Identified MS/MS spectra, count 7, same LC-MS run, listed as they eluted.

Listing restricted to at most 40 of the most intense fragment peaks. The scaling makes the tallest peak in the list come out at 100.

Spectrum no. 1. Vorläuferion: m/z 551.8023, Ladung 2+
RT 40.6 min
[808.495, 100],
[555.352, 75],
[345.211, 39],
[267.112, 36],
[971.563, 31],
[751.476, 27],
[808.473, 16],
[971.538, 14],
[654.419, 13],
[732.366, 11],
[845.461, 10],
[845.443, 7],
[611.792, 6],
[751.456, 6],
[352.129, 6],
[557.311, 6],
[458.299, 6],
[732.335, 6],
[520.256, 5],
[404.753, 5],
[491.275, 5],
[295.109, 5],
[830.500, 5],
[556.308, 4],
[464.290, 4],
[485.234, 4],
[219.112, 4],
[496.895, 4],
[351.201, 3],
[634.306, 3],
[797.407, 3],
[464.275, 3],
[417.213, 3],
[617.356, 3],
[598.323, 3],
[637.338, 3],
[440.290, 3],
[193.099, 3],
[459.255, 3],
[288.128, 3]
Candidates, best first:
  MYGPVPLPTK 99%
Peak labels:
m/z 267.112: a2
m/z 295.109: b2
m/z 345.211: y3
m/z 351.201: GPVP internal
m/z 352.129: b3
m/z 404.753: y8^2
m/z 417.213: YGPV internal
m/z 440.290: y4-H2O
m/z 458.299: y4
m/z 555.352: y5
m/z 654.419: y6
m/z 751.476: y7
m/z 808.495: y8
m/z 971.563: y9

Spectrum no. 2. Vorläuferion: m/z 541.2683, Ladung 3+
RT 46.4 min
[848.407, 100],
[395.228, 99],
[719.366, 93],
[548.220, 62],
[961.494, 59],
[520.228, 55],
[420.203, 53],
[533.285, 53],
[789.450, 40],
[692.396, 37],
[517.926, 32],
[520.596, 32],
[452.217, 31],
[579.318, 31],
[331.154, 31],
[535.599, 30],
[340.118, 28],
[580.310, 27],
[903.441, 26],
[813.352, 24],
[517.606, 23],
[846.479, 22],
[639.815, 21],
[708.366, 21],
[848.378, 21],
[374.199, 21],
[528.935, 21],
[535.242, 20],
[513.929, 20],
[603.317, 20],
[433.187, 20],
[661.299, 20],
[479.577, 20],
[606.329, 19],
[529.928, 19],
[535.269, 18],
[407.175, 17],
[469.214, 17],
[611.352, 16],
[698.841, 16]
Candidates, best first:
  AHSDHLLEWINMR 99%
Peak labels:
m/z 331.154: b6^2
m/z 420.203: y3
m/z 452.217: b8^2
m/z 520.228: a5
m/z 533.285: y4
m/z 535.269: precursor-H2O^3
m/z 535.599: precursor-NH3^3
m/z 548.220: b5
m/z 606.329: y9^2
m/z 661.299: b6
m/z 698.841: y11-NH3^2
m/z 719.366: y5
m/z 848.407: y6
m/z 903.441: b8
m/z 961.494: y7

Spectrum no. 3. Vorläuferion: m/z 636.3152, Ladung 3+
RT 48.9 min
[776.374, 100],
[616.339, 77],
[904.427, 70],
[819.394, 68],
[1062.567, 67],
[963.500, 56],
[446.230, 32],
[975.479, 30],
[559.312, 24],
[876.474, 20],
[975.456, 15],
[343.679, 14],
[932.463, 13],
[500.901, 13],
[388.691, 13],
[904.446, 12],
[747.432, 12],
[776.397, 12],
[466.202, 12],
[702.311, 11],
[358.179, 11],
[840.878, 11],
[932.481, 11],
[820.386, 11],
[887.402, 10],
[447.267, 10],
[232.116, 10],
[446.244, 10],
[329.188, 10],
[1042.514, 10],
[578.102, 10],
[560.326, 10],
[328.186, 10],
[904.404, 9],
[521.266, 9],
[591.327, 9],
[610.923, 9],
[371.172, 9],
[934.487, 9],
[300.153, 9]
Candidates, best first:
  VLDFAGTDLAGAC[Carbamidomethyl]GLANNK 90%
Peak labels:
m/z 328.186: b3
m/z 358.179: y3-NH3
m/z 388.691: y7^2
m/z 446.230: y4
m/z 559.312: y5
m/z 616.339: y6
m/z 776.374: y7
m/z 819.394: b8
m/z 887.402: y9-NH3
m/z 904.427: y9
m/z 932.481: b9
m/z 975.479: y10
m/z 1042.514: b11-H2O

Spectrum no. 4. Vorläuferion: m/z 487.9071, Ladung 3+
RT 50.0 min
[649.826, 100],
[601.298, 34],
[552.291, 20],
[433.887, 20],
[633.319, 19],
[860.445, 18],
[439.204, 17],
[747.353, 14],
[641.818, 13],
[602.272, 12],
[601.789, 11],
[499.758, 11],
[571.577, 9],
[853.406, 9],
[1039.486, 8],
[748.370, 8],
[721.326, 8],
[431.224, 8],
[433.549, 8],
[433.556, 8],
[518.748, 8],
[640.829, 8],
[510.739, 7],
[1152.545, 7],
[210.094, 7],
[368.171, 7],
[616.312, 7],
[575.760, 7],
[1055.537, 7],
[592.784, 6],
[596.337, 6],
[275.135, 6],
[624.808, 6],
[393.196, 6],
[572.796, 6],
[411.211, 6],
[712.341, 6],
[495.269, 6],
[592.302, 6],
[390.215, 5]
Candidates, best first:
  YPGFHINWWNK 99%
Peak labels:
m/z 433.556: y10^3
m/z 552.291: PGFHI internal
m/z 572.796: y8^2
m/z 592.784: y9-NH3^2
m/z 601.298: y9^2
m/z 602.272: b5
m/z 633.319: y4
m/z 649.826: y10^2
m/z 747.353: y5
m/z 860.445: y6

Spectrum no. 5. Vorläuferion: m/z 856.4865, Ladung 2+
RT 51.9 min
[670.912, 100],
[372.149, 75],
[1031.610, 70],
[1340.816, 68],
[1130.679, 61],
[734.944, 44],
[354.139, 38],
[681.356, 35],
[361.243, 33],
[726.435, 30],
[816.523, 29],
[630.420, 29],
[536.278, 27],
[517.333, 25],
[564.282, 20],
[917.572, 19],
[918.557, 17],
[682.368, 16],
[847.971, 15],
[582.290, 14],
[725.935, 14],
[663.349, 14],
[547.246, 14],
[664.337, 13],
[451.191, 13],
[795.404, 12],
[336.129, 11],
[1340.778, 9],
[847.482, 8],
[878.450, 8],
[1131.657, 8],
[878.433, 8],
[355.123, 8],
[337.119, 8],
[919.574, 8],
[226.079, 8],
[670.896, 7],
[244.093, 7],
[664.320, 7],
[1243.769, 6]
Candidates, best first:
  ENQPIVNTSVLGVITK 99%
Peak labels:
m/z 226.079: b2-H2O
m/z 244.093: b2
m/z 354.139: b3-H2O
m/z 355.123: b3-NH3
m/z 361.243: y3
m/z 372.149: b3
m/z 451.191: b4-H2O
m/z 517.333: y5
m/z 564.282: b5-H2O
m/z 582.290: b5
m/z 630.420: y6
m/z 663.349: b6-H2O
m/z 664.337: b6-NH3
m/z 670.912: y13^2
m/z 681.356: b6
m/z 725.935: y14-H2O^2
m/z 726.435: y14-NH3^2
m/z 734.944: y14^2
m/z 795.404: b7
m/z 816.523: y8
m/z 847.482: precursor-H2O^2
m/z 847.971: precursor-NH3^2
m/z 878.433: b8-H2O
m/z 917.572: y9
m/z 1031.610: y10
m/z 1130.679: y11
m/z 1243.769: y12
m/z 1340.816: y13

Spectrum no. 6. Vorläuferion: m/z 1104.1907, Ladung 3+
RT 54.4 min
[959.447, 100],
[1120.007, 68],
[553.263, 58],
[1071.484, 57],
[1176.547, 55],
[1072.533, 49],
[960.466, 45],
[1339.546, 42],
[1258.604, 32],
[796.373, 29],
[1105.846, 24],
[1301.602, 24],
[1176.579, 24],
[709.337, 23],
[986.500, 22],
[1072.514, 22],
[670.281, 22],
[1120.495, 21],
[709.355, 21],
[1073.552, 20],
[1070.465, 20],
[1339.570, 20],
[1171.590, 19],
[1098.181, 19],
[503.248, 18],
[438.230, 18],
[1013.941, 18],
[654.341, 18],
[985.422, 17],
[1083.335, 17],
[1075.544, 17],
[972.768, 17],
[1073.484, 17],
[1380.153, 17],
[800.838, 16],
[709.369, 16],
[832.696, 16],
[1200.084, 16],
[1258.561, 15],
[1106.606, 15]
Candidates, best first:
  C[Carbamidomethyl]TIEEREEYEPYIEQGLVIYSGVDYQK 90%
Peak labels:
m/z 438.230: y3
m/z 503.248: EPYI internal
m/z 553.263: y4
m/z 670.281: b10^2
m/z 709.355: y6
m/z 796.373: y7
m/z 959.447: y8
m/z 985.422: b15^2
m/z 986.500: y17^2
m/z 1013.941: b16^2
m/z 1070.465: b17^2
m/z 1072.533: y9
m/z 1098.181: precursor-H2O^3
m/z 1120.007: b18^2
m/z 1171.590: y10
m/z 1176.547: b19^2
m/z 1301.602: b21^2
m/z 1339.546: b10

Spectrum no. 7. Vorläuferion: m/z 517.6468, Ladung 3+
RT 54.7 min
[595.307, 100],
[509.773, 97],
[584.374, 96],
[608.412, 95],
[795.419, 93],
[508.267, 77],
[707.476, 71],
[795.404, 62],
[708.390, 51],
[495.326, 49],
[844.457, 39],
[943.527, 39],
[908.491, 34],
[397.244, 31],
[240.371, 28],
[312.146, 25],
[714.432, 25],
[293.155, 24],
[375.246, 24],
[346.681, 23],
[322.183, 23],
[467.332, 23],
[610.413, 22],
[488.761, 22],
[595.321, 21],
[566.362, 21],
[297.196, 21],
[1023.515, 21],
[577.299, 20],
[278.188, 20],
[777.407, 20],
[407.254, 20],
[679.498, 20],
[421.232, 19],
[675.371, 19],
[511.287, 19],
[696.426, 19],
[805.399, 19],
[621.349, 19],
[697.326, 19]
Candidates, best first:
  KGIPVIVMEPLLGGK 90%
Peak labels:
m/z 467.332: a5
m/z 495.326: b5
m/z 584.374: y6
m/z 608.412: b6
m/z 707.476: b7
m/z 844.457: y8
m/z 943.527: y9

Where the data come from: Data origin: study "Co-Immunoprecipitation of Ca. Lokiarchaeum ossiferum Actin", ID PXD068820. Sample origin: Candidatus Lokiarchaeum ossiferum. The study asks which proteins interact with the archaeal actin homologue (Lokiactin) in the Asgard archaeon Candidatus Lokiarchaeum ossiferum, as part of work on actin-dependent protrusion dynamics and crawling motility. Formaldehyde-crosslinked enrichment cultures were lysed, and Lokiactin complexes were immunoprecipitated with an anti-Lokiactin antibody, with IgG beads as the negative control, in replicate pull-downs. Conditions of this sample: material: formaldehyde-crosslinked cell lysate; treatment: IgG beads (control); extract: immunoprecipitation, on-bead digest. The protease here was trypsin. Instrument | timsTOF HT.